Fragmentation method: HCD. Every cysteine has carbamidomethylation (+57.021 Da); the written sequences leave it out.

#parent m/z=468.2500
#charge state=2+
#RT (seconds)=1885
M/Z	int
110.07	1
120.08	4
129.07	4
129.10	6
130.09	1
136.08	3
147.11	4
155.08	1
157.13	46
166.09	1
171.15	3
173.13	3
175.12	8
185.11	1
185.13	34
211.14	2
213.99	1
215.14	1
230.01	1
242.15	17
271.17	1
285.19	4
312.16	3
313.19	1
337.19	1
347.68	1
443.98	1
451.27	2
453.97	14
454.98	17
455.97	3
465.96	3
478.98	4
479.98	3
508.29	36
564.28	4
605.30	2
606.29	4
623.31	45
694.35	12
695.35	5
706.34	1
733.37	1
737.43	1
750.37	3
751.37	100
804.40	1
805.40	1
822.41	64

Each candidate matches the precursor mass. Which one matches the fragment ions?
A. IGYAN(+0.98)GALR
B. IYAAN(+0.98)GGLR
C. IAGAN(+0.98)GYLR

Option C: IAGAN(+0.98)GYLR. The number of matched b and y ions is 2 for A, 2 for B and 12 for C.

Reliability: very strong
Peak assignments: 129.07 [AG internal] | 136.08 [imm Y] | 157.13 [a2] | 175.12 [y1] | 185.13 [b2] | 242.15 [b3] | 271.17 [y2-NH3] | 285.19 [a4] | 312.16 [y5^2+] | 313.19 [b4] | 347.68 [y6^2+] | 451.27 [y3] | 508.29 [y4] | 606.29 [y5-NH3] | 623.31 [y5] | 694.35 [y6] | 751.37 [y7] | 822.41 [y8]